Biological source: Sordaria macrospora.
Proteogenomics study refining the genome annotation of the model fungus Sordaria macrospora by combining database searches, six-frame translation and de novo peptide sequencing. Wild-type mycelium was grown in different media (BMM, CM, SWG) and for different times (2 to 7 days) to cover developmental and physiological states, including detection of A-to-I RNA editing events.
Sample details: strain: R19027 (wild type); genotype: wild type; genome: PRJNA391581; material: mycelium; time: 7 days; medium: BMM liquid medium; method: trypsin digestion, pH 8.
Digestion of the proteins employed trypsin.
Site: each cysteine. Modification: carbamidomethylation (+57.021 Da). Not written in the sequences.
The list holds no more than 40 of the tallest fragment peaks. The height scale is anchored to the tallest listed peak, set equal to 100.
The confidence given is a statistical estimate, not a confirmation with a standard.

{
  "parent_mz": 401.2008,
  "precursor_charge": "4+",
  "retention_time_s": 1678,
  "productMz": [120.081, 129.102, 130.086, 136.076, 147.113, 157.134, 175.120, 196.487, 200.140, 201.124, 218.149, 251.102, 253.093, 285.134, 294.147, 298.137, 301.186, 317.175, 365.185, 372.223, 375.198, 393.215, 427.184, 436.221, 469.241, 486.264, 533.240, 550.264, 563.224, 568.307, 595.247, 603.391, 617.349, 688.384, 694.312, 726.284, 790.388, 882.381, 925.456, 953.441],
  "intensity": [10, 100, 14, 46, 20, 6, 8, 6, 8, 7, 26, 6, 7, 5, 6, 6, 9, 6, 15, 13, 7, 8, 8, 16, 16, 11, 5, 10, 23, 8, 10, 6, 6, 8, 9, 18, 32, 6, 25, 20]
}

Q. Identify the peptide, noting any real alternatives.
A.
1. VKYFHDYVNAM(+15.99)AK (prob. 99%)

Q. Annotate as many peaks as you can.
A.
  129.102 y1-H2O
  136.076 imm Y
  790.388 b6
  218.149 y2
  925.456 a7
  563.224 int YFHD
  147.113 y1
  953.441 b7
  436.221 y4
  365.185 y3
  130.086 y1-NH3
  372.223 y4-CH4SO
  486.264 y5-CH4SO
  550.264 y5
  120.081 imm F
  301.186 y3-CH4SO
  200.140 y2-H2O
  201.124 y2-NH3
  533.240 y5-NH3

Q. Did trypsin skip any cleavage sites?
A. The enzyme failed to cut after K2, giving a count of 1.

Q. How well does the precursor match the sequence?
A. Error in ppm: +2.1 (calculated m/z 401.2000).

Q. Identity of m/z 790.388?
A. Ion: b6. m/z: 790.388. Corresponds to the first 6 residues (VKYFHD), charge 1+.

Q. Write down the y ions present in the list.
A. y1, y2, y3, y4 and y5.